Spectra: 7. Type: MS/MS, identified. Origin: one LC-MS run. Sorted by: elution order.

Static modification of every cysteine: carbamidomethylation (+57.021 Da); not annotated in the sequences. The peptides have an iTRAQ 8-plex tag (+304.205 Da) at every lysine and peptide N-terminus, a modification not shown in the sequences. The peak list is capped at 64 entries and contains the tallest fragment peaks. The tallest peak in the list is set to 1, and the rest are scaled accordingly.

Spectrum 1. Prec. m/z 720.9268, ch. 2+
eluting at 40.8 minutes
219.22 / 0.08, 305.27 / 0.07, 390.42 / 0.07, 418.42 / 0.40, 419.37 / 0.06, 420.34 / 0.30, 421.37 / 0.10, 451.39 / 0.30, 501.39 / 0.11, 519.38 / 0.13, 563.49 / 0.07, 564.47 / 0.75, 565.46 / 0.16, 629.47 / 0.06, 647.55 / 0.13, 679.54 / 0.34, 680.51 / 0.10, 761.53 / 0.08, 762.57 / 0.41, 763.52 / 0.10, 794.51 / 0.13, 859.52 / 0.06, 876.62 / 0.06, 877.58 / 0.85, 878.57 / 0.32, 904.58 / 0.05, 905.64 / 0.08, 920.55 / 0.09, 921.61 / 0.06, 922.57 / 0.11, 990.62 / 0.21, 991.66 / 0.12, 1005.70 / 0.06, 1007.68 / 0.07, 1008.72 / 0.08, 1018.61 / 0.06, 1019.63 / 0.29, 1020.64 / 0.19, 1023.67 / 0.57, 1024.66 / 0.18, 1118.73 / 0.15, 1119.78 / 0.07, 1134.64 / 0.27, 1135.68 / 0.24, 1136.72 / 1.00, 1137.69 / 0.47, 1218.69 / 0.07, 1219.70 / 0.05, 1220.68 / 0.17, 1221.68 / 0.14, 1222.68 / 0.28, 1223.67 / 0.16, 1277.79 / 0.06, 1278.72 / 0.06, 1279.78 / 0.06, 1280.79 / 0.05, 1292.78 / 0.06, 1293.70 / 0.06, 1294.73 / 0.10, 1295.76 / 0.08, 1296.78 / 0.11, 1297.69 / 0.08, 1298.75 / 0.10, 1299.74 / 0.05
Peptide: LTQDDIK
Confidence: 98%
Fragment annotation: a1 390.42, b1 418.42, b1 iso1 419.37, y1 451.39, b2-H2O 501.39, b2 519.38, y2 564.47, y2 iso1 565.46, b3-H2O 629.47, b3 647.55, y3 679.54, y3 iso1 680.51, b4 762.57, b4 iso1 763.52, y4 794.51, b5-H2O 859.52, b5 877.58, b5 iso1 878.57, y5-H2O 904.58, y5-NH3 905.64, y5 922.57, b6 990.62, b6 iso1 991.66, y6-H2O 1005.70, y6 1023.67, y6 iso1 1024.66

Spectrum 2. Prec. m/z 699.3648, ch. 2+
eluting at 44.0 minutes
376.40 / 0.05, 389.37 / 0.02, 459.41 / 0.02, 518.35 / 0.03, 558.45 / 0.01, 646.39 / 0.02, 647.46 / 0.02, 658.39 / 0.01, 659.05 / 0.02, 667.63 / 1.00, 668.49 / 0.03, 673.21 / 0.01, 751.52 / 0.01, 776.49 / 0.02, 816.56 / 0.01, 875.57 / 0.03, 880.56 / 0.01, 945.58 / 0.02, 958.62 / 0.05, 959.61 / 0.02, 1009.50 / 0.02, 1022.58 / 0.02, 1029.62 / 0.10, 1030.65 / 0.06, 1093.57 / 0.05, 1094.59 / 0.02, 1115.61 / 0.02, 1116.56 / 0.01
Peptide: AM(ox)VEEEITR
Confidence: 90%
Fragment annotation: b1 376.40, y3 389.37, y4 518.35, y5 647.46, b4 751.52, y7 875.57, b5 880.56, y8 1022.58

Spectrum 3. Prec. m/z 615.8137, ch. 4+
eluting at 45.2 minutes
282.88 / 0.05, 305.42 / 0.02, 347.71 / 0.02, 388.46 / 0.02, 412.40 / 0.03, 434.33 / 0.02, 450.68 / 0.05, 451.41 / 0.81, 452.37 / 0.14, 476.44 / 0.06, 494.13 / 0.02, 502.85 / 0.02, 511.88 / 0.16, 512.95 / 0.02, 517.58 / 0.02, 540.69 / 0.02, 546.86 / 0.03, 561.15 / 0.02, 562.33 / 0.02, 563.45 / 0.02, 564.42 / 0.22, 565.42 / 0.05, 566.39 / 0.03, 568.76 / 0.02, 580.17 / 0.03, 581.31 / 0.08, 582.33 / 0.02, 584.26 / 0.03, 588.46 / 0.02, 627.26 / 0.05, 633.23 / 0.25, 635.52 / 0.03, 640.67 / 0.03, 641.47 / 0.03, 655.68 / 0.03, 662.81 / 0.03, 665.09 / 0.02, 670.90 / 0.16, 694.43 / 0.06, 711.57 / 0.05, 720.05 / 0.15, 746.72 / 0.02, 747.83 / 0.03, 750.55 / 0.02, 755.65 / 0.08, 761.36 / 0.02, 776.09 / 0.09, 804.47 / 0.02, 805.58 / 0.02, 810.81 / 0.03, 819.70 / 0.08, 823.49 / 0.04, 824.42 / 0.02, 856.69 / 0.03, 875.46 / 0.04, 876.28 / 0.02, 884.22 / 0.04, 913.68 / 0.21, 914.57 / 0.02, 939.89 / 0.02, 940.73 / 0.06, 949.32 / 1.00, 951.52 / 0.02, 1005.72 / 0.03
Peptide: M(ox)ELEQANERECDALK
Confidence: 99%
Fragment annotation: y1-NH3 434.33, y1 451.41, b6++ 511.88, y2 564.42, y2 iso1 565.42, b2 581.31, b2 iso1 582.33, b8++ 633.23, y3 635.52, y8++ 662.81, b3 694.43, y9++ 720.05, y4 750.55, y10++ 755.65, b10++ 776.09, y11++ 819.70, b4 823.49, b4 iso1 824.42, y12++ 884.22, b12++ 913.68, b13++ 949.32, b5 951.52

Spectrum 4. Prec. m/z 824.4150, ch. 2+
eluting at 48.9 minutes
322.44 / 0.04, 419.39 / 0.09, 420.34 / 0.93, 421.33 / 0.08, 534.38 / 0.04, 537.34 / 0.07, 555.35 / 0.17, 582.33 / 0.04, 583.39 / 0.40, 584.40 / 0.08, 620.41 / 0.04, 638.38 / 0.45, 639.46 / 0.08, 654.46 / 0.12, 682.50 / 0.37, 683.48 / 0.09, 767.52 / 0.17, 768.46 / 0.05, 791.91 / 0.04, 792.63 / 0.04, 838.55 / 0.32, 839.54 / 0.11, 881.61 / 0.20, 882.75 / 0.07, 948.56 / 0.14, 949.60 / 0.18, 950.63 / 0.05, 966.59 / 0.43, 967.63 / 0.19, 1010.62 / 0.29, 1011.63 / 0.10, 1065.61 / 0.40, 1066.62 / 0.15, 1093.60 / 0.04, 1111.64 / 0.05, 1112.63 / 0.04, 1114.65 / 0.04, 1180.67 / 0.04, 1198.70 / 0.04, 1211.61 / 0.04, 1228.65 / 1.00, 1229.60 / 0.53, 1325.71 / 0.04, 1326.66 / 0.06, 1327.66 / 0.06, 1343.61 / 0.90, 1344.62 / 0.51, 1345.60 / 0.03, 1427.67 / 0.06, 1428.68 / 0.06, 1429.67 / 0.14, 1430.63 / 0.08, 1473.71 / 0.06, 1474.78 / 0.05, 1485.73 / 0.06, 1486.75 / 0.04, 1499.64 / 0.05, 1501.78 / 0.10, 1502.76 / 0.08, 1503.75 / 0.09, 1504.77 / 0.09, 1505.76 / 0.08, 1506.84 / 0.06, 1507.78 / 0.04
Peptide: DYVQAETSFQR
Confidence: 99%
Fragment annotation: b1 420.34, b1 iso1 421.33, y4 537.34, a2 555.35, b2 583.39, b2 iso1 584.40, y5-H2O 620.41, y5 638.38, y5 iso1 639.46, a3 654.46, b3 682.50, b3 iso1 683.48, y6 767.52, y6 iso1 768.46, b4-H2O 792.63, y7 838.55, y7 iso1 839.54, b5 881.61, b5 iso1 882.75, y8-H2O 948.56, y8-NH3 949.60, y8-NH3 iso1 950.63, y8 966.59, y8 iso1 967.63, b6 1010.62, b6 iso1 1011.63, y9 1065.61, y9 iso1 1066.62, b7-H2O 1093.60, b7 1111.64, b7 iso1 1112.63, b8-H2O 1180.67, b8 1198.70, y10-NH3 1211.61, y10 1228.65, y10 iso1 1229.60, b9-H2O 1327.66, b10 1473.71, b10 iso1 1474.78

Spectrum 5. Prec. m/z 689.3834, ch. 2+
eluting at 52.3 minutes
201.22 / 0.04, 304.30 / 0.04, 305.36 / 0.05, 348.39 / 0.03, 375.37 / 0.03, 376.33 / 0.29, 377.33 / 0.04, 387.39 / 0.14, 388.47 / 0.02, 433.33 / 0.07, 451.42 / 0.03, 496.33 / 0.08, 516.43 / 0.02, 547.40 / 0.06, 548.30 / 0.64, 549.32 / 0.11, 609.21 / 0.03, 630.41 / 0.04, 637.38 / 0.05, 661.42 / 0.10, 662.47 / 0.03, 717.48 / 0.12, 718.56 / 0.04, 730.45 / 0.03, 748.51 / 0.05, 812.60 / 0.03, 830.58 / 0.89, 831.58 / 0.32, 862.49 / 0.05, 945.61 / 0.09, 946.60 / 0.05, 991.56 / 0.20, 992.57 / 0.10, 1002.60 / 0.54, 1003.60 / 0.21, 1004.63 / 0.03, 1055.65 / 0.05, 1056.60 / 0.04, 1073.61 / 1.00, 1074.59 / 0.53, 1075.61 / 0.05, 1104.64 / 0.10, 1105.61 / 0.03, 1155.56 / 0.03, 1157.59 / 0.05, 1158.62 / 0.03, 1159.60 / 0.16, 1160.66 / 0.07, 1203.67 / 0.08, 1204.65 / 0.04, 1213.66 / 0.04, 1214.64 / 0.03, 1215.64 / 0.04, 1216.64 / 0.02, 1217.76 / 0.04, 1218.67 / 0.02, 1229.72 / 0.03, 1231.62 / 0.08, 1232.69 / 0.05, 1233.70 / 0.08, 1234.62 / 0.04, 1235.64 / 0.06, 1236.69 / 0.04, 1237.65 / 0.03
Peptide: AGDLSNELVR
Confidence: 99%
Fragment annotation: a1 348.39, b1 376.33, b1 iso1 377.33, y3 387.39, y3 iso1 388.47, b2 433.33, y4 516.43, b3 548.30, b3 iso1 549.32, y5 630.41, b4 661.42, b4 iso1 662.47, y6 717.48, y6 iso1 718.56, b5-H2O 730.45, b5 748.51, y7-H2O 812.60, y7 830.58, y7 iso1 831.58, b6 862.49, y8 945.61, y8 iso1 946.60, b7 991.56, b7 iso1 992.57, y9 1002.60, y9 iso1 1003.60, b8 1104.64, b8 iso1 1105.61, b9 1203.67, b9 iso1 1204.65

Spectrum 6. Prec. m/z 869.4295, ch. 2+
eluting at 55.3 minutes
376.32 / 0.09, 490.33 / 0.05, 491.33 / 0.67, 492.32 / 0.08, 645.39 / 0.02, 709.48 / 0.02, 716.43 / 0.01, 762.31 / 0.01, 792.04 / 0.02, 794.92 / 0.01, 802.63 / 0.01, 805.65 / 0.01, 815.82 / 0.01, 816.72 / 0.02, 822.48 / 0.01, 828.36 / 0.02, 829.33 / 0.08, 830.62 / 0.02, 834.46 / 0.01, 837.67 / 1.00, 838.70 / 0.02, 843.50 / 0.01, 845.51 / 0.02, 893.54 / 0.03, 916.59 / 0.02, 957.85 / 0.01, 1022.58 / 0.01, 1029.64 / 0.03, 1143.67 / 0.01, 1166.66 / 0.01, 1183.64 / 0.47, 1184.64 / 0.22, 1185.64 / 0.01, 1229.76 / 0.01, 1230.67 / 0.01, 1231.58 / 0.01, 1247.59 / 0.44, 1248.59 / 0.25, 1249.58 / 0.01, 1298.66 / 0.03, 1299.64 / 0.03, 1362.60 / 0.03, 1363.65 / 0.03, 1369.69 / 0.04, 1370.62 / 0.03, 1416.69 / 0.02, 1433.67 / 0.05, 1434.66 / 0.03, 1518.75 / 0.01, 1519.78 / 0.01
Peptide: ADPQEAINCLM(ox)R
Confidence: 99%
Fragment annotation: b1 376.32, b2 491.33, b2 iso1 492.32, y5 709.48, b5-NH3 828.36, y7 893.54, b7 1029.64, b8 1143.67, y10 1247.59, y10 iso1 1248.59, y11 1362.60, y11 iso1 1363.65

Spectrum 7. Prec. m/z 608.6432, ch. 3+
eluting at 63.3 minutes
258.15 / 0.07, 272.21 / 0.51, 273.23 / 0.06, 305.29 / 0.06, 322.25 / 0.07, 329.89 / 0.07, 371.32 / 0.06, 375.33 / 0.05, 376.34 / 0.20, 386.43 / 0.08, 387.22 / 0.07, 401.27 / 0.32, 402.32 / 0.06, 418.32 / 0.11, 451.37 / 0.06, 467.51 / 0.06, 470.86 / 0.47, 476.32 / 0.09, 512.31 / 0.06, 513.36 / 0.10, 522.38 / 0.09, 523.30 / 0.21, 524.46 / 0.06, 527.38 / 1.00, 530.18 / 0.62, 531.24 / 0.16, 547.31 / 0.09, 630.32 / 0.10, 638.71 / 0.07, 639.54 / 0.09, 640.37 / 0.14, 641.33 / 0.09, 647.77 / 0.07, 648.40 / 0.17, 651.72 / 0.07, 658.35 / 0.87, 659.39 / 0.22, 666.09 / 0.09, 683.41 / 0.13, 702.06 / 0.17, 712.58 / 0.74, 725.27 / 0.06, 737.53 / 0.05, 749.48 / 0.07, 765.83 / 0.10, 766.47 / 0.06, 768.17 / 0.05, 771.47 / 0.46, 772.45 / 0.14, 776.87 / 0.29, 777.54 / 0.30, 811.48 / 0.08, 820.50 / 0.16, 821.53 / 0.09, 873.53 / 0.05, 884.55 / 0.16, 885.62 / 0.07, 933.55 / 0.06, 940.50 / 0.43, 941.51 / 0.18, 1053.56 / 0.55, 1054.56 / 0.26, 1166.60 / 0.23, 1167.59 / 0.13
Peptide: AFCQELLQEEPR
Confidence: 99%
Fragment annotation: y2 272.21, y5++ 329.89, b1 376.34, y6++ 386.43, y3 401.27, y3 iso1 402.32, b5++ 470.86, y4-H2O 512.31, y4-NH3 513.36, b2 523.30, b2 iso1 524.46, b6++ 527.38, y4 530.18, y4 iso1 531.24, y5-H2O 640.37, y5 658.35, y5 iso1 659.39, b3 683.41, b9++ 712.58, y6 771.47, y6 iso1 772.45, b10++ 776.87, b4 811.48, y7 884.55, y7 iso1 885.62, b5 940.50, b5 iso1 941.51, b6 1053.56, b6 iso1 1054.56, b7 1166.60, b7 iso1 1167.59

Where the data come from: The biological material was derived from Rattus rattus. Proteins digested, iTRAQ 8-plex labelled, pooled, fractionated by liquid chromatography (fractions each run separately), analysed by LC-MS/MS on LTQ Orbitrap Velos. Experimental condition: material: INS-1E insulinoma cells; strain: INS-1E. The digestion used trypsin. Fragment spectra were generated by CID and measured on LTQ Orbitrap Velos. Fragment tolerance: 0.5 m/z.